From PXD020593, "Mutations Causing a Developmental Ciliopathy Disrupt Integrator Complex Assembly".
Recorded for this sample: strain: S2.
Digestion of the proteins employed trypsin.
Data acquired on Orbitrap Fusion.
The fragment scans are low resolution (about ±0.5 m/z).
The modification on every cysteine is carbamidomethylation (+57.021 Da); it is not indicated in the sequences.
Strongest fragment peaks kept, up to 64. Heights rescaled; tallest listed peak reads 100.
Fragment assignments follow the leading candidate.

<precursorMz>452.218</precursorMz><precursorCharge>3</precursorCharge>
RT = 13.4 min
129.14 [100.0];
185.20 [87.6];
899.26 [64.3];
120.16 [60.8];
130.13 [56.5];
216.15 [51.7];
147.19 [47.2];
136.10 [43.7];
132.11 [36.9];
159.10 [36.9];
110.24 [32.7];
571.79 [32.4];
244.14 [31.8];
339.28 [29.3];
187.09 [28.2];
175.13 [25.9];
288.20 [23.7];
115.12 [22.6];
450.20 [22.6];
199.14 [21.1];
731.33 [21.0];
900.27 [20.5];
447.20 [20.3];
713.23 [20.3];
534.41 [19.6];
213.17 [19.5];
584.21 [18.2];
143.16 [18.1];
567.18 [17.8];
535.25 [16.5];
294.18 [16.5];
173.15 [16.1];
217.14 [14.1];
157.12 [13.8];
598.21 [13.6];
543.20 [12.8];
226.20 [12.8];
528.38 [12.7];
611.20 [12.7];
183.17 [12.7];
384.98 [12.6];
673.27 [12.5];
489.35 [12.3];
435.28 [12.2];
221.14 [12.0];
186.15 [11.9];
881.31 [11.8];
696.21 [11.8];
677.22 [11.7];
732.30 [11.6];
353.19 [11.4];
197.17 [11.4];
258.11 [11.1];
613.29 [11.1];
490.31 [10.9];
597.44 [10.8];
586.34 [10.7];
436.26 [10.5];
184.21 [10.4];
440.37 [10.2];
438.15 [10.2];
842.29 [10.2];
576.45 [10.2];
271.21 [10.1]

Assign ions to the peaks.
147.19: y1 | 447.20: y4 | 584.21: y5 | 713.23: y6 | 842.29: y7 | 899.26: y8 | 450.20: y8 2+ | 543.20: y9 2+ | 571.79: y10 2+ | 213.17: b2 | 129.14: y1-H2O | 258.11: y2-H2O | 567.18: y5-NH3 | 438.15: b4-H2O | 185.20: a2 | 110.24: immonium H | 159.10: immonium W | 900.27: y8 isotope

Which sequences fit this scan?
LVGWGEEHNGEK (secure)

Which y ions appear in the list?
y1, y4, y5, y6, y7, y8, y9 and y10.

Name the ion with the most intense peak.
Peak at m/z 129.14, assigned y1-H2O: the last residue (K), charge 1+ after loss of water.

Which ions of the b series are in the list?
b2.

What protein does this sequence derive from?
RE01730p (Swim, Q7JWQ7, Drosophila melanogaster), residues 371 to 382.